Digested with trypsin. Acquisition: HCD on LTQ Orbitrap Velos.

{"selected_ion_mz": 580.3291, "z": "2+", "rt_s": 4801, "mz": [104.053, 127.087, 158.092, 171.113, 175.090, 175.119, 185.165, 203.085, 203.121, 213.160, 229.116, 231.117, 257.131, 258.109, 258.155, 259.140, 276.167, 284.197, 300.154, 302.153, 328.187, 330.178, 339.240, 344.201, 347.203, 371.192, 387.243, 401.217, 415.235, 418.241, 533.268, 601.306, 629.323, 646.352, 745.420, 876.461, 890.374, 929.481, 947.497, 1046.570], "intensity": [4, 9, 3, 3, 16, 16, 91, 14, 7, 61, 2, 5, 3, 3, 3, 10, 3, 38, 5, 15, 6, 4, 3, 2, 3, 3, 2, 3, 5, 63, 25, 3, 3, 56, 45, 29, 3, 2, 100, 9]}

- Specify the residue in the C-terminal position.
  Arginine (R)

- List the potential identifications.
  LVAMVLDAATR
Estimated probability: 99%

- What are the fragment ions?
  * 175.119 = y1 +R
* 276.167 = y2 +T
* 347.203 = y3 +A
* 418.241 = y4 +A
* 533.268 = y5 +D
* 646.352 = y6 +L
* 745.420 = y7 +V
* 876.461 = y8 +M
* 947.497 = y9 +A
* 1046.570 = y10 +V
* 213.160 = b2 +LV
* 284.197 = b3 +A
* 415.235 = b4 +M
* 158.092 = y1-NH3
* 258.155 = y2-H2O
* 259.140 = y2-NH3
* 330.178 = y3-NH3
* 401.217 = y4-NH3
* 629.323 = y6-NH3
* 929.481 = y9-H2O
* 185.165 = a2
* 387.243 = a4
* 171.113 = internal VA
* 175.090 = internal AM-CO
* 203.085 = internal AM
* 203.121 = internal MV-CO
* 229.116 = internal LD
* 231.117 = internal MV
* 258.109 = internal DAA
* 300.154 = internal LDA
* 302.153 = internal VAM
* 328.187 = internal VLD
* 344.201 = internal MVL
* 371.192 = internal LDAA
* 104.053 = immonium M

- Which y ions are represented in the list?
  y1, y2, y3, y4, y5, y6, y7, y8, y9 and y10.